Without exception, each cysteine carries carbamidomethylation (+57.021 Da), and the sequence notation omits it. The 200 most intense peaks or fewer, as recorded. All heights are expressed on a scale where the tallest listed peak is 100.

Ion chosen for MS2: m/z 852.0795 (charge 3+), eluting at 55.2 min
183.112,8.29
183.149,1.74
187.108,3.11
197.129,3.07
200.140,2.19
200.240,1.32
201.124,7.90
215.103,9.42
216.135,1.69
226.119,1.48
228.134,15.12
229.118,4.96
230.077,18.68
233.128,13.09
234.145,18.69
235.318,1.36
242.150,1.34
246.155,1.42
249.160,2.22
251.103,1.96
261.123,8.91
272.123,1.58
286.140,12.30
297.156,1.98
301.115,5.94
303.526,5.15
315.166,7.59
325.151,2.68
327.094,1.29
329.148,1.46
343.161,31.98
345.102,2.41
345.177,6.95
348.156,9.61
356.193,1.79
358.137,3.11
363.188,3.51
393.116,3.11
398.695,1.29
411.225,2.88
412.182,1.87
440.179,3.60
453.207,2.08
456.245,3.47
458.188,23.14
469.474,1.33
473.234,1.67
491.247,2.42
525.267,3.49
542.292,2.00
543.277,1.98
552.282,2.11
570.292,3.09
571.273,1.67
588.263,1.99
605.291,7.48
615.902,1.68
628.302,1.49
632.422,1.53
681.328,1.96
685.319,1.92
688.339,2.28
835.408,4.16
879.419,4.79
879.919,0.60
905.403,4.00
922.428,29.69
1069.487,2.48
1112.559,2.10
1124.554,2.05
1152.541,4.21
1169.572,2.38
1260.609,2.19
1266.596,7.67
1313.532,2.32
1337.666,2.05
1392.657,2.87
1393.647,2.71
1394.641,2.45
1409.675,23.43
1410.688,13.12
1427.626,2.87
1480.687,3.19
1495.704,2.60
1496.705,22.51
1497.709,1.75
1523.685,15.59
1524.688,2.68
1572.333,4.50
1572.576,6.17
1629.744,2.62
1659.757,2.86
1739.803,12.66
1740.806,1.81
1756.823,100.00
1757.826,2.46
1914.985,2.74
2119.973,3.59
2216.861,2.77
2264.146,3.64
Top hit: GAVDGGLDIPYSPSRFPGYNQESK (prob. 99%)
Mods: none
Chemical formula: C113H168N30O38
Theoretical neutral mass: 2553.2136 Da
Error: +1.2 ppm
Matched intensity: 70%
Bonds covered: 14 of 23
Source protein: Large ribosomal subunit protein uL18 (A0A5K4FC15)
Observed mass: 2553.217 Da
Annotated peaks: 234.145: y2, 363.188: y3, 491.247: y4, 605.291: y5, 922.428: y8, 1069.487: y9, 1409.675: y12, 1496.705: y13, 1659.757: y14, 1756.823: y15, 228.134: b3, 343.161: b4, 570.292: b7, 685.319: b8, 216.135: y2-H2O, 345.177: y3-H2O, 473.234: y4-H2O, 588.263: y5-NH3, 905.403: y8-NH3, 453.207: y8-NH3 2+, 1392.657: y12-NH3, 1739.803: y15-NH3, 325.151: b4-H2O, 552.282: b7-H2O, 1152.541: b22-NH3 2+, 200.140: a3, 315.166: a4, 542.292: a7, 187.108: internal VD-CO, 201.124: internal LD-CO, 215.103: internal VD, 229.118: internal LD, 230.077: internal DGG, 233.128: internal PY-CO, 251.103: internal YS, 261.123: internal PY, 272.123: internal VDG, 286.140: internal AVD, 329.148: internal VDGG, 348.156: internal PYS, 688.339: internal PYSPSR, 1410.688: y12 13C, 1497.709: y13 13C, 1740.806: y15-NH3 13C, 1757.826: y15 13C

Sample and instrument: Sample: Schistosoma mansoni. Recorded for this sample: material: esophageal fragment; time: adult, 45 days after mouse infection. The sample was digested using trypsin.